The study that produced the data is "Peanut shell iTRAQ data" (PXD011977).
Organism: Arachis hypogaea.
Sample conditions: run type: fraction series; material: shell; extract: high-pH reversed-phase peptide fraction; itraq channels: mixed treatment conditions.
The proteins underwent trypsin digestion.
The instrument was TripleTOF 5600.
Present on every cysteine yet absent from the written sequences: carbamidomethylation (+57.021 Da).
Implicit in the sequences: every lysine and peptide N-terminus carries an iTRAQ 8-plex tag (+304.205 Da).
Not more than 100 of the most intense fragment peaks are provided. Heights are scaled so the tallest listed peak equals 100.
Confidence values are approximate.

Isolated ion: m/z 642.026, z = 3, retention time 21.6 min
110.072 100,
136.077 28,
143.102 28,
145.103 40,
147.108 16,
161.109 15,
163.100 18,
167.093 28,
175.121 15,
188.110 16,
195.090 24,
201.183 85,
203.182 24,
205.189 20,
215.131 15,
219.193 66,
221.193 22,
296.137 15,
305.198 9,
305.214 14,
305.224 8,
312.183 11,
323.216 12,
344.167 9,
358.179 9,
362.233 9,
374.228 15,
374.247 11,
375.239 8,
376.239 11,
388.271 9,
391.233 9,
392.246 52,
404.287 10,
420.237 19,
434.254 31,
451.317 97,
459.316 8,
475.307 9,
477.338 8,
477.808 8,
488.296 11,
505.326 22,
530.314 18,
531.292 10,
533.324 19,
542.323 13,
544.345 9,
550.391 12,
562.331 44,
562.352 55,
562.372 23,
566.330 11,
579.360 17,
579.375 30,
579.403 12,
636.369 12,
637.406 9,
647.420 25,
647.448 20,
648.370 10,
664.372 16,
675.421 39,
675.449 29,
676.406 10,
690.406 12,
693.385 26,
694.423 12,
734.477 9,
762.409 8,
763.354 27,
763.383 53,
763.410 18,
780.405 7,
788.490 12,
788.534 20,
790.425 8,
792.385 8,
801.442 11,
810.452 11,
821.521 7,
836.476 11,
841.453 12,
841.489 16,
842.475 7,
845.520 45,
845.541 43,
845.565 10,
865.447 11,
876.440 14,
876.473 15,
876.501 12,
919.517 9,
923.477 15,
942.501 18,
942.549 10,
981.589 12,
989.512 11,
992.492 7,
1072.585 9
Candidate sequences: {"SIGLIGHTFDQK": "near certain, 99%"}
PTMs: only the fixed ones
Bonds covered: 8 of 11
Neutral mass: 1923.056 Da
Annotated peaks: 451.317 [y1], 579.375 [y2], 841.489 [y4], 392.246 [b1], 505.326 [b2], 562.352 [b3], 788.534 [b5], 845.541 [b6], 542.323 [b8 2+], 676.406 [y3-H2O], 531.292 [y6-H2O 2+], 544.345 [b3-H2O], 533.324 [b8-H2O 2+], 664.372 [b10-H2O 2+], 477.338 [a2], 636.369 [precursor-NH3 3+], 296.137 [internal-GHT], 110.072 [Imm-H], 305.214 [tag ion]